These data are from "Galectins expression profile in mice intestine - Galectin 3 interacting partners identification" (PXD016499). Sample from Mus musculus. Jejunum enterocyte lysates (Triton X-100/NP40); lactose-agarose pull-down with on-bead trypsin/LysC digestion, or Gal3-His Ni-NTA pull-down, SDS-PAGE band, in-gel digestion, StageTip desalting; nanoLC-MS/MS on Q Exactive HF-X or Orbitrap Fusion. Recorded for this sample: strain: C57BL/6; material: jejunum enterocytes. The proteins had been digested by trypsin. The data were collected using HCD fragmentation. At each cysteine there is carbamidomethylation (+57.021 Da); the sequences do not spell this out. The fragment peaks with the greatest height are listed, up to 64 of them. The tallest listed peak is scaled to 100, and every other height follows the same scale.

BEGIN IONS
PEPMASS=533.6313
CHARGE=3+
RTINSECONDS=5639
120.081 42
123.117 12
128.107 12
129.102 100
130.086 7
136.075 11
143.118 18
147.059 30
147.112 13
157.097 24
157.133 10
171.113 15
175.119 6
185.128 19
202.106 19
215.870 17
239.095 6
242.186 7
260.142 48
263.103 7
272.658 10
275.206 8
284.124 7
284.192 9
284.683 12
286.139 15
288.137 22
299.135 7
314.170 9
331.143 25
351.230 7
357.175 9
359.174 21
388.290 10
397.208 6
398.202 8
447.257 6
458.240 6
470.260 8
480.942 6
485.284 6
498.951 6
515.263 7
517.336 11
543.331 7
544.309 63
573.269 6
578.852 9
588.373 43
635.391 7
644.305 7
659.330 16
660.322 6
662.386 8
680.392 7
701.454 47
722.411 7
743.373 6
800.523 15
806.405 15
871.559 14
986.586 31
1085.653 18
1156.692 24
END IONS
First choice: (ac)-LKIPEGLFDPSNVK (leaning, 70%)
Neutral mass: 1597.872 Da
Ion assignments:
147.112 y1
447.257 y4
544.309 y5
272.658 y5++
659.330 y6
806.405 y7
284.192 b2
680.392 b6
129.102 y1-H2O
130.086 y1-NH3
662.386 b6-H2O
128.107 a1
284.124 internal PEG
299.135 internal PSN
397.208 internal IPEG
398.202 internal PSNV
120.081 Imm-F